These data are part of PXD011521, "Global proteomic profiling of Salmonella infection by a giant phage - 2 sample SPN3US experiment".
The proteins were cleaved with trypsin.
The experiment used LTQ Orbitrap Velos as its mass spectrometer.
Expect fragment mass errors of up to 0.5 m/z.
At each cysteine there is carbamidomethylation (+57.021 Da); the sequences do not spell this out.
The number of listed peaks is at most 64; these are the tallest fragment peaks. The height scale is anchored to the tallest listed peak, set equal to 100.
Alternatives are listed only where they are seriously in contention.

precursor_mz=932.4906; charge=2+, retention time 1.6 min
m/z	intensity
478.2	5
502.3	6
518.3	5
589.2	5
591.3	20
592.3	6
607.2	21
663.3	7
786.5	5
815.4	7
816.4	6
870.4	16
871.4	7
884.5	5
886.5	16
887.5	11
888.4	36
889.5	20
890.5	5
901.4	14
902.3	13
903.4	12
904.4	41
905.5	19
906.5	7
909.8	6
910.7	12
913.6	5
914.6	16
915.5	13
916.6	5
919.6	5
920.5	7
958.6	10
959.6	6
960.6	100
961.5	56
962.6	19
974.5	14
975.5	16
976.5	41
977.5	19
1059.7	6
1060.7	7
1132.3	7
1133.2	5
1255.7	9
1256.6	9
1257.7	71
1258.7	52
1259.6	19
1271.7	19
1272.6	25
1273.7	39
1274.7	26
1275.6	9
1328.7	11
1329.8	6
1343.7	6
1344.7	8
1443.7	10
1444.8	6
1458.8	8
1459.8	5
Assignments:
* 663.3 = y5
* 976.5 = y8
* 1273.7 = y11
* 1344.7 = y12
* 904.4 = y16²⁺
* 591.3 = b6
* 888.4 = b9
* 958.6 = y8-H2O
* 1255.7 = y11-H2O
* 502.3 = b5-H2O
* 870.4 = b9-H2O
* 592.3 = b6 isotope
* 871.4 = b9-H2O isotope
* 889.5 = b9 isotope
* 977.5 = y8 isotope
* 1256.6 = y11-H2O isotope
* 1274.7 = y11 isotope
Possible sequences:
1. GYALDAPTVP(ox)SLFEIVR (prob. 0.30)
2. GYALDAP(ox)TVPSLFEIVR (prob. 0.05)